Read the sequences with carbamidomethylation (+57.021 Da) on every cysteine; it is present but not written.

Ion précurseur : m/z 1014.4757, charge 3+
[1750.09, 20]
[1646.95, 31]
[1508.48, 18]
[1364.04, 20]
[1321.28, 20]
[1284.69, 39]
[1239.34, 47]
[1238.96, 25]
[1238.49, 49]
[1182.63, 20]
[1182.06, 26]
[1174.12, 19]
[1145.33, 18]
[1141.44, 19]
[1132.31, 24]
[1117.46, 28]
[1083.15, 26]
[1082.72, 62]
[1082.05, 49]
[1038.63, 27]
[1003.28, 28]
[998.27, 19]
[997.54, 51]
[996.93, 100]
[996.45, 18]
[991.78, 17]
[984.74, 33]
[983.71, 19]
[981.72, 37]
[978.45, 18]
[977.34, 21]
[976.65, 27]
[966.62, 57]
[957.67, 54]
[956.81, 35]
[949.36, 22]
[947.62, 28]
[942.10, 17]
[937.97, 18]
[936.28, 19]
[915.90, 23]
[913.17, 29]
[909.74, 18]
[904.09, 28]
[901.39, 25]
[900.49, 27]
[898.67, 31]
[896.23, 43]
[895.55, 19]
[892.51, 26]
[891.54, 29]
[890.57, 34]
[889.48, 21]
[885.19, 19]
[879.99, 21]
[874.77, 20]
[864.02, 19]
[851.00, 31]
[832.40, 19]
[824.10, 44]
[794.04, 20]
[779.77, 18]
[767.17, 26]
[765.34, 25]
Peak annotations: {"1646.95": "y15", "824.10": "y15++", "1038.63": "y19++", "1082.05": "y20++", "1117.46": "y21++", "1182.06": "y22++", "1238.49": "y23++", "1364.04": "y25++", "966.62": "b9", "1003.28": "b19++", "956.81": "b27+++", "949.36": "b9-NH3", "832.40": "b16-H2O++", "1321.28": "b25-H2O++", "909.74": "y25+++ or y8"}
Candidate: SLDSYNQASQTTVTGQAHDQQVQNGHAR (confidence 0.90)
PTMs: none
Elemental formula: C123H193N43O48
Calculated mass: 3040.3983 Da
Error: +2.3 ppm
Intensity explained: 26%
Bond coverage: 9 of 27
Residues whose order the peaks leave open: S1-D3, S4-Y5, Q10-V13, T14-D19, Q20-A27

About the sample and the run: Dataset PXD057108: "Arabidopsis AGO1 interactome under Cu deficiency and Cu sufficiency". Species of origin: Arabidopsis thaliana. Experimental condition: strain: Col-0; material: seedlings; time: 12 days growth; extract: Strep-Tactin affinity purification of TST-AGO1 complexes. The digestion used trypsin. Fragment spectra were generated by CID and measured on Orbitrap Fusion. Fragment tolerance: 0.5 m/z.